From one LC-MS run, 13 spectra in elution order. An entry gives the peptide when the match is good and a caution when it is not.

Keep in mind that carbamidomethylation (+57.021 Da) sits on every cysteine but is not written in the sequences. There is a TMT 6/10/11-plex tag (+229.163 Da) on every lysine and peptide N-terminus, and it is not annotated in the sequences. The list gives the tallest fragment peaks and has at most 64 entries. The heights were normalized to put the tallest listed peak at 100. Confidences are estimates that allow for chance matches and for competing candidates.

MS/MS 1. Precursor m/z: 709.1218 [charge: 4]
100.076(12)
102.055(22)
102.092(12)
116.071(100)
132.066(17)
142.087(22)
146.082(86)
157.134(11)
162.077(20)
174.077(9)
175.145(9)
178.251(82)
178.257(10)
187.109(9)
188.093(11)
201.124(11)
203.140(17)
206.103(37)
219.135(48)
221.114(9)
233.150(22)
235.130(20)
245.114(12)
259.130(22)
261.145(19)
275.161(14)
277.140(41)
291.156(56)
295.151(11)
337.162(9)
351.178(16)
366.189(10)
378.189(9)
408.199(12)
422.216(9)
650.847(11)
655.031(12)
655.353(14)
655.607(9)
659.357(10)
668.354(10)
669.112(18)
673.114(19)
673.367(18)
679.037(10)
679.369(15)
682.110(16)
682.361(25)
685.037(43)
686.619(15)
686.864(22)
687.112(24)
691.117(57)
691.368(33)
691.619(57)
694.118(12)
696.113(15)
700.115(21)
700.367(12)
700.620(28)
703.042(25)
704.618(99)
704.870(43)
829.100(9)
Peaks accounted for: -
Potential peptides: no confident match

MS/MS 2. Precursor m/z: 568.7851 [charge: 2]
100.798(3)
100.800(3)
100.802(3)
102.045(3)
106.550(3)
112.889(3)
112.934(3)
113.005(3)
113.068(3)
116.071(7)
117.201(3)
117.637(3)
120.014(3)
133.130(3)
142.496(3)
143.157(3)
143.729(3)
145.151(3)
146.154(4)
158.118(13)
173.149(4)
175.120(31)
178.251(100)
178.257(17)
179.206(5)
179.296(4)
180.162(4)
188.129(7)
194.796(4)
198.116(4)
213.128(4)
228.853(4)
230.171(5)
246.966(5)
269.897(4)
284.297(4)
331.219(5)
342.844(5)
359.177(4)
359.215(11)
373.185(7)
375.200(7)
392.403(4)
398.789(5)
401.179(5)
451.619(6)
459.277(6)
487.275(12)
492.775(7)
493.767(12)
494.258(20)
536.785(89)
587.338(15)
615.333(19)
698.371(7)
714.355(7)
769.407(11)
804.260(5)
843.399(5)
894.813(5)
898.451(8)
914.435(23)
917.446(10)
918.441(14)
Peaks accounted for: 175.120: y1 +R | 375.200: y3 +AE | 359.215: b1 +E | 487.275: b2 +Q | 615.333: b3 +Q | 714.355: y6-CH4SO | 698.371: b4-CH4SO | 769.407: b5-CH4SO | 898.451: b6-CH4SO | 331.219: a1 | 459.277: a2 | 587.338: a3 | 536.785: precursor-CH4SO++ | 230.171: whole tag
Potential peptides:
1) EQQM[+15.9949]AER (very low, 30%)
2) something unlisted (moderate, 70%)

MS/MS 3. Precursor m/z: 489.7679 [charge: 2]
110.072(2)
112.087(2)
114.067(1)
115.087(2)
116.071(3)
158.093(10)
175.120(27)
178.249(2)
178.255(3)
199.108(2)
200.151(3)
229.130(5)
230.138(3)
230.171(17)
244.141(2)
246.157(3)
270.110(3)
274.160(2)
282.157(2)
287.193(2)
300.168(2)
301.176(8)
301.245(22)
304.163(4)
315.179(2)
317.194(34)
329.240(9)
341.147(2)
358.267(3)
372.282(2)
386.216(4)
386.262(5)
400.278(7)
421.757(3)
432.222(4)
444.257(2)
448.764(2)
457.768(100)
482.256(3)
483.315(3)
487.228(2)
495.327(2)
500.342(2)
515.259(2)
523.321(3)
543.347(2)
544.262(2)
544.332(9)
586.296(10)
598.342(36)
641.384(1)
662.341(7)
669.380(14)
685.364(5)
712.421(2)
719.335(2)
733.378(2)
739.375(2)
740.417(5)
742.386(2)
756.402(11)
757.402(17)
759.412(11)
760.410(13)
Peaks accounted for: -
Potential peptides: unknown

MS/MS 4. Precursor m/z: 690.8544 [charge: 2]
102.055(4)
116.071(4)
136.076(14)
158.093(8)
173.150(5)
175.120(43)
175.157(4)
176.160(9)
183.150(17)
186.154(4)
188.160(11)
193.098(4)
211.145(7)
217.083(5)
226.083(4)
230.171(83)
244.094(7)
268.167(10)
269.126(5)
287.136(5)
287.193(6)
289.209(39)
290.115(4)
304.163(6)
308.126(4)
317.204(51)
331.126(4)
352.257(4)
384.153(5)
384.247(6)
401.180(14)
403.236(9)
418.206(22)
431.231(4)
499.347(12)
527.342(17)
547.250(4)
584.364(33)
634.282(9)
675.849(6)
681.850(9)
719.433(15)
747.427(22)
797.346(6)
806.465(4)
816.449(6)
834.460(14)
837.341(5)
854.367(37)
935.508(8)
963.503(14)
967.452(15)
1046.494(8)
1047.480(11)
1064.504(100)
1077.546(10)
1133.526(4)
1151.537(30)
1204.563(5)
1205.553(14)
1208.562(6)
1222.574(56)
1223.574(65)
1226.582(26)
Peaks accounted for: 175.120: y1 +R | 418.206: y3 +QD | 547.250: y4 +E | 634.282: y5 +S | 747.427: b4 | 834.460: b5 +S | 963.503: b6 +E | 158.093: y1-NH3 | 401.180: y3-NH3 | 816.449: b5-H2O | 719.433: a4 | 806.465: a5 | 935.508: a6 | 681.850: precursor-H2O++ | 102.055: immonium E | 230.171: whole tag
Potential peptides:
1) FEQLSEQDR (moderate, 65%)
2) something unlisted (very low, 35%)

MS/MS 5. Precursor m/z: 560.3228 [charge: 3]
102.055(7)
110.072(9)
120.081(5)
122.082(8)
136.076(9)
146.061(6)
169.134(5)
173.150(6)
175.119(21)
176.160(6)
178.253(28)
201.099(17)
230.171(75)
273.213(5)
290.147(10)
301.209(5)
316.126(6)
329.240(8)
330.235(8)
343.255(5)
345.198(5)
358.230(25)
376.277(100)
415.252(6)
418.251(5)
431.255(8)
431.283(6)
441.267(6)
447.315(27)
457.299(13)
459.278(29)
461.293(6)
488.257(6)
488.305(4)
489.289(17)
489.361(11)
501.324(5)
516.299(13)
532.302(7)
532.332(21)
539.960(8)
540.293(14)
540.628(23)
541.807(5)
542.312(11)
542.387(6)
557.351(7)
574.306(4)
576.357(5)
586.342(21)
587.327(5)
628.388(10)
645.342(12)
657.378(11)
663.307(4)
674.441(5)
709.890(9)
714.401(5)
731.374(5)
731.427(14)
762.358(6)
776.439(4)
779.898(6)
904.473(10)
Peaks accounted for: 376.277: y1 +K | 489.361: y2 +I | 674.441: y4 +GQ | 329.240: b1 +V | 628.388: b4 +IEG | 904.473: b6 +M[+15.9949]E | 102.055: immonium E | 230.171: whole tag
Potential peptides:
1) VIEGM[+15.9949]ETGQIK (moderate, 80%)
2) something unlisted (very low, 20%)

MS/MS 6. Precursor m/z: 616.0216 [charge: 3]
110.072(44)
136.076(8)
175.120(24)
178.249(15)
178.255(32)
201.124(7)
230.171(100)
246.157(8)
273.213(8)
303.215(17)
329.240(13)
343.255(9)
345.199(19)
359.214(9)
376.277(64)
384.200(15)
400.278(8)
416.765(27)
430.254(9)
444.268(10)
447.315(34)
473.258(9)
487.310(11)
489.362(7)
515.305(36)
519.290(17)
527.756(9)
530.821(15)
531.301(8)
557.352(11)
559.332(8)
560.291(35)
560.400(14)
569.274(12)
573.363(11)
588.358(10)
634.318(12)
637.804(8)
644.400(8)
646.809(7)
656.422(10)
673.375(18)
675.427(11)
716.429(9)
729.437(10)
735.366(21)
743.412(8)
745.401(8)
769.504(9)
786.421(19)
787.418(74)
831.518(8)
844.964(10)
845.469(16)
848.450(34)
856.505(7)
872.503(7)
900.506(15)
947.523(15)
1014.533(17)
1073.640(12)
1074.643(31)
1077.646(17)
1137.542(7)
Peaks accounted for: 376.277: y1 +K | 416.765: y5++ | 530.821: y7++ +LD | 345.199: b1 +D | 444.268: b2 +V | 557.352: b3 +I | 786.421: b5 +ND | 1014.533: b7 +LD | 716.429: y4-NH3 | 230.171: whole tag
Potential peptides:
1) DVINDLDVSNRK (moderate, 80%)
2) something unlisted (very low, 20%)

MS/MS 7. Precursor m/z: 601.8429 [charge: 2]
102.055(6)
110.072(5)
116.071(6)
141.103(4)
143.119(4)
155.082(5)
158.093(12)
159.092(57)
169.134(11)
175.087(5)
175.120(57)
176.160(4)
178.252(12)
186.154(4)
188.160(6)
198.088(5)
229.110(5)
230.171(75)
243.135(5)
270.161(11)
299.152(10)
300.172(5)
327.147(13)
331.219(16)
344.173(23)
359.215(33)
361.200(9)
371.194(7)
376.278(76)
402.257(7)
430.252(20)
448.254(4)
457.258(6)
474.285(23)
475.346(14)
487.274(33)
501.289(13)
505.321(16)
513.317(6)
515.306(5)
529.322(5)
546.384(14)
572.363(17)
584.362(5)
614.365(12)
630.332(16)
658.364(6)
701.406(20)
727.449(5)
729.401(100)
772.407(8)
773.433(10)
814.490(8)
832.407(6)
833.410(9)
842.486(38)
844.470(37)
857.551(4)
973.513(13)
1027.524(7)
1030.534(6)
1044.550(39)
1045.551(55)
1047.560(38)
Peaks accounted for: 175.120: y1 +R | 361.200: y2 +W | 474.285: y3 +L | 773.433: y6 +GLE | 844.470: y7 +A | 359.215: b1 +E | 430.252: b2 +A | 487.274: b3 +G | 729.401: b5 +LE | 842.486: b6 +L | 158.093: y1-NH3 | 344.173: y2-NH3 | 457.258: y3-NH3 | 331.219: a1 | 402.257: a2 | 701.406: a5 | 814.490: a6 | 243.135: LE internal | 300.172: LW internal | 371.194: AGLE internal | 102.055: immonium E | 159.092: immonium W | 230.171: whole tag
Potential peptides:
1) EAGLELWR (high, 85%)
2) something unlisted (very low, 15%)
Formula: C52[13C]4H88N13[15N]O15
Calculated mass: 1201.6658 Da
Backbone bonds with an ion: 6 of 7
Protein: Uncharacterized protein (Dhaf_0102, B8FY66)

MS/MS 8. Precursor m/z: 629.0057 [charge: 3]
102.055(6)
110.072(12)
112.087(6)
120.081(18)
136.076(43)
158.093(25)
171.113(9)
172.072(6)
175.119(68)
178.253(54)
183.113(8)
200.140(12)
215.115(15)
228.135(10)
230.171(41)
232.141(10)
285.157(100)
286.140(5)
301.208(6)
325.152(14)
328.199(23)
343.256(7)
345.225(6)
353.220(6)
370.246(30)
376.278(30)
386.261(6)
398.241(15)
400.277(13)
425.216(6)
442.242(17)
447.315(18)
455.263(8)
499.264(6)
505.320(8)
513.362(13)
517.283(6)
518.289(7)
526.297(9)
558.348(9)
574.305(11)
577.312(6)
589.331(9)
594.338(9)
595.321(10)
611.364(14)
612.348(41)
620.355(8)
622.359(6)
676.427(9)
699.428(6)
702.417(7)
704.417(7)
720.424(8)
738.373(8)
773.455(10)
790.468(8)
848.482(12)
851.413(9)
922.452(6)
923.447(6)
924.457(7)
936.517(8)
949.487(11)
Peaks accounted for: 175.119: y1 +R | 589.331: y5 | 702.417: y6 +L | 773.455: y7 +A | 936.517: y8 +Y | 301.208: b1 +A | 949.487: b7 | 158.093: y1-NH3 | 102.055: immonium E | 112.087: immonium R-NH3 | 136.076: immonium Y | 230.171: whole tag
Potential peptides:
1) AM[+15.9949]TLDTAYALATLER (high, 85%)
2) something unlisted (very low, 15%)
Formula: C79[13C]4H138N19[15N]O27S
Calculated mass: 1883.9866 Da
Backbone bonds with an ion: 6 of 14
Protein: Glycosyltransferase (Dhaf_3859, B8FS87)

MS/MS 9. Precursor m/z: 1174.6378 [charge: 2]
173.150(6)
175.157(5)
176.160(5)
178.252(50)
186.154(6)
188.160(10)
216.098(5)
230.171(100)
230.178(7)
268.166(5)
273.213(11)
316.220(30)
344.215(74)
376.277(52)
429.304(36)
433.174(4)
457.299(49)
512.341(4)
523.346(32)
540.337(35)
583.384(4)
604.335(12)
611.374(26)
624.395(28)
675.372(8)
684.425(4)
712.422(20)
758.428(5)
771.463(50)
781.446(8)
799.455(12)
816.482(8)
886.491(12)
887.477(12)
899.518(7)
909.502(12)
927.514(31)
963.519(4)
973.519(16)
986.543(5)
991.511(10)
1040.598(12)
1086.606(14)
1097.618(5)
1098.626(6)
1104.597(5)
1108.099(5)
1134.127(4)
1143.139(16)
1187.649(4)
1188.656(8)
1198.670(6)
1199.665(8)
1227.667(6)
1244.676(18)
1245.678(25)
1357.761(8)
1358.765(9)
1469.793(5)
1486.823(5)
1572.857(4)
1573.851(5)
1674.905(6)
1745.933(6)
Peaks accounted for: -
Potential peptides: no confident match

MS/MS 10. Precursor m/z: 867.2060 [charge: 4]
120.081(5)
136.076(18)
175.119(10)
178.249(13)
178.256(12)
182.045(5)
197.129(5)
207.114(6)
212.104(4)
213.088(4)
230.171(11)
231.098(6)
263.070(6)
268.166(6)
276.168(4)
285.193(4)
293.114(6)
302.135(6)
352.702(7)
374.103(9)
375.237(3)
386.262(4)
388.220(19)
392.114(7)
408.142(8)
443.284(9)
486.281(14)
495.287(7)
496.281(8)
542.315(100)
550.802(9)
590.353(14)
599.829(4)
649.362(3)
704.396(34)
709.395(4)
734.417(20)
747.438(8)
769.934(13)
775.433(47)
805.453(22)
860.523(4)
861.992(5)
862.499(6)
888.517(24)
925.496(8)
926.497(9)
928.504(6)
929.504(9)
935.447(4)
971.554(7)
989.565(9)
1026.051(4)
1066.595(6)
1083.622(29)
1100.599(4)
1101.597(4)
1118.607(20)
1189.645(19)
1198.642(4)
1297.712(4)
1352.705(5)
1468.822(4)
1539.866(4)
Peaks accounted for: -
Potential peptides: no reliable match

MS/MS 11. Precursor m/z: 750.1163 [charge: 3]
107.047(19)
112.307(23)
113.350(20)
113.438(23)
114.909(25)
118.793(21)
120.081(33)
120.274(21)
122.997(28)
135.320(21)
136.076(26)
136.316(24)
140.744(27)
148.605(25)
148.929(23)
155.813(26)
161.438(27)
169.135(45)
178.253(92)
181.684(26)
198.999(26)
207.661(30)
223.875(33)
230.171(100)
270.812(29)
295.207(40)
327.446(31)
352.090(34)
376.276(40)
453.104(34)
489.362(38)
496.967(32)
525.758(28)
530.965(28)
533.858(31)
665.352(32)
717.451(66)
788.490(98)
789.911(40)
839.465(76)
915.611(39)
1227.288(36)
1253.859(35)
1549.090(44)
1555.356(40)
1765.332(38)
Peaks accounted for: -
Potential peptides: no peptide assigned

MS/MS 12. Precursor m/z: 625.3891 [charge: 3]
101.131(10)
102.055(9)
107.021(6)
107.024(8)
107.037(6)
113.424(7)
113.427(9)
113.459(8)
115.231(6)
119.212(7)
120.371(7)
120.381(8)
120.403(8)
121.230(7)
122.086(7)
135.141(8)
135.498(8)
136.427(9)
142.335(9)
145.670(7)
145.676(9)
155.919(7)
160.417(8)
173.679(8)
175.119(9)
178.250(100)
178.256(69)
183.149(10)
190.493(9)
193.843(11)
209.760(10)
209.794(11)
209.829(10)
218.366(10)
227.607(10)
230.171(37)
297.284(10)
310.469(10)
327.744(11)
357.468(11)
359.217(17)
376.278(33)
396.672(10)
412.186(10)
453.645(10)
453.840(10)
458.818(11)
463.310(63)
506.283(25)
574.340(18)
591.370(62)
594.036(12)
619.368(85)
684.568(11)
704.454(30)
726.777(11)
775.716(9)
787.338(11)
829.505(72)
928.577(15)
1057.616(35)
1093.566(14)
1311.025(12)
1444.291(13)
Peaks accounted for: 376.278: y1 +K | 463.310: y2 +S | 591.370: y3 +Q | 704.454: y4 +L | 359.217: b1 +E | 506.283: b2 +F | 619.368: b3 +I | 829.505: b5 +PL | 928.577: b6 +V | 1057.616: b7 +E | 574.340: y3-NH3 | 102.055: immonium E | 230.171: whole tag
Potential peptides:
1) EFIPLVEILQSK (very high, 99%)
Formula: C83[13C]8H150N16[15N]2O23
Calculated mass: 1873.1330 Da
Backbone bonds with an ion: 10 of 11
Protein: Hydrogenase large subunit domain protein (Dhaf_0813, B8FWZ0)

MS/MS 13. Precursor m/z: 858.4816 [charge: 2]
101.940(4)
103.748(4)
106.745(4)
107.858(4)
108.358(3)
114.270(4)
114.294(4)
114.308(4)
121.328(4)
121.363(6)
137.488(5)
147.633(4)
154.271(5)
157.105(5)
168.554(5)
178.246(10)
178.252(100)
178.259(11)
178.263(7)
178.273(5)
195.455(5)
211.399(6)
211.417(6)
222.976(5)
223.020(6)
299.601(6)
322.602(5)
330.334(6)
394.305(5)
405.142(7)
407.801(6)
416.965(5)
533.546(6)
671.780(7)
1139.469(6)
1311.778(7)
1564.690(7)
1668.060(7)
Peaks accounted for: -
Potential peptides: unknown

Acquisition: Material from Desulfitobacterium hafniense DCB-2 was analysed. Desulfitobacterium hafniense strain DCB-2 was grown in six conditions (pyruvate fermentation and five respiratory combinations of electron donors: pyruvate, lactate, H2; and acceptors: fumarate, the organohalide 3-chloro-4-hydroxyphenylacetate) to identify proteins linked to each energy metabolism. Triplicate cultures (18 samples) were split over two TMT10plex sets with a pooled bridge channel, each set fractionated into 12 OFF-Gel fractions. Sample details: strain: DCB-2; material: cells; extract: OFF-Gel peptide fraction; fraction: 02. Enzyme used for proteolysis: trypsin. Acquired on Orbitrap Fusion Lumos with HCD.